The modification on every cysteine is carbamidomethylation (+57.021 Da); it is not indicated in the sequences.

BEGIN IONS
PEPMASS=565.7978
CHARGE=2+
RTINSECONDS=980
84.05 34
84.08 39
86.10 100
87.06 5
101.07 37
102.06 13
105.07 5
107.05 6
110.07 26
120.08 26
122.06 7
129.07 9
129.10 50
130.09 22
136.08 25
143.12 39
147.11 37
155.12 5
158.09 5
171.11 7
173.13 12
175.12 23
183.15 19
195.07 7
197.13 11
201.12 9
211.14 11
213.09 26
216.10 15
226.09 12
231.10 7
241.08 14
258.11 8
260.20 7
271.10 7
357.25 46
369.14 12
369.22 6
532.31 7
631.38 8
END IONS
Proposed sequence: LSQECGVPIK
ID confidence: highly likely
Other possibilities: none close
Calculated monoisotopic mass: 1129.5801 Da
Precursor mass error: +0.8 ppm
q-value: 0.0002
From protein: D-serine dehydratase (DSD1, P53095)
Location: 42-51
Protein's organism: Saccharomyces cerevisiae
Precursor neutral mass: 1129.581 Da
Fragment ions:
84.05,immonium E-H2O
84.08,immonium K-NH3
86.10,immonium L/I
101.07,immonium Q
102.06,immonium E
129.10,y1-H2O
130.09,y1-NH3
147.11,y1
173.13,a2
201.12,b2
260.20,y2
357.25,y3

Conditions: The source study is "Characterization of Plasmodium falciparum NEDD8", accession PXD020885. Taxonomy: Saccharomyces cerevisiae. Experimental condition: strain: BY4741; material: anti-HA immunoprecipitate of cell lysate; genotype: rub1 deletion expressing HA-tagged P. falciparum NEDD8; treatment: anti-HA immunoprecipitation; medium: YPD; extract: in-gel tryptic digest. Enzyme: trypsin. Fragmentation by HCD; spectra measured on Q Exactive HF.